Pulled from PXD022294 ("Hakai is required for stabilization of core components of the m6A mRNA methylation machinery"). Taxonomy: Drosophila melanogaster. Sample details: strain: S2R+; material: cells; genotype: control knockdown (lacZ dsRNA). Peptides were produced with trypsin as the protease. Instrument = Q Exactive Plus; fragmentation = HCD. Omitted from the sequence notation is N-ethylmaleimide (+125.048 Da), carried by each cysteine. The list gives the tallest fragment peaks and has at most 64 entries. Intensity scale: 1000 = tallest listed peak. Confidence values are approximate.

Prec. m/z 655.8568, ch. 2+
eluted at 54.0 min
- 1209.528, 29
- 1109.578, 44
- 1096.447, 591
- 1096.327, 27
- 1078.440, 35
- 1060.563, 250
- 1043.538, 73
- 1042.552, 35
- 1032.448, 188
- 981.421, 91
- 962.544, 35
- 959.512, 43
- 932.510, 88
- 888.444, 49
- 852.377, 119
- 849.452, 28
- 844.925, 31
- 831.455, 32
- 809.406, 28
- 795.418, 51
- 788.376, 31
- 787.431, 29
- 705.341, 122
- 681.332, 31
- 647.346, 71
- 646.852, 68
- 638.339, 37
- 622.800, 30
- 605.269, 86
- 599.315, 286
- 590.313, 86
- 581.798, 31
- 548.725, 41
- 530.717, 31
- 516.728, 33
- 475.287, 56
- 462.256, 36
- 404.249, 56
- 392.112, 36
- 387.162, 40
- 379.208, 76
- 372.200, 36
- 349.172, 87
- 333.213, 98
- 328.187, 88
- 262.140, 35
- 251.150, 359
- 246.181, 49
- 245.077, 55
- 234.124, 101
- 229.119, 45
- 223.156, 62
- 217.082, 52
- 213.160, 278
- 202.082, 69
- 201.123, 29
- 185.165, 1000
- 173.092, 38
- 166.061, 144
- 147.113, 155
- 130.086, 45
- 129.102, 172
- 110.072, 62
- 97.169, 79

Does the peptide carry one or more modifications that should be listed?
Modifications to report: none.

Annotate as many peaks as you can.
* 110.072 = H immonium
* 129.102 = y1-H2O
* 130.086 = y1-NH3
* 147.113 = y1
* 223.156 = a2
* 251.150 = b2
* 262.140 = y2
* 349.172 = y3
* 379.208 = b3
* 462.256 = y4
* 599.315 = y10^2+
* 646.852 = precursor-H2O^2+
* 647.346 = precursor-NH3^2+
* 831.455 = y7
* 849.452 = b7
* 932.510 = y8
* 962.544 = b8
* 1042.552 = y9-H2O
* 1043.538 = y9-NH3
* 1060.563 = y9

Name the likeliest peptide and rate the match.
IHQTQQLLSDK - 99%
Another precursor seems to contribute: VIDEM(+15.99)DDAASVK/2 at m/z 654.80, with b2 213.160, y2 246.181, b3 328.187, y3 333.213, y4 404.249, y5 475.287, y6 590.313, y7 705.341, y8 852.377, y9 981.421, y10 1096.447, y11 1209.528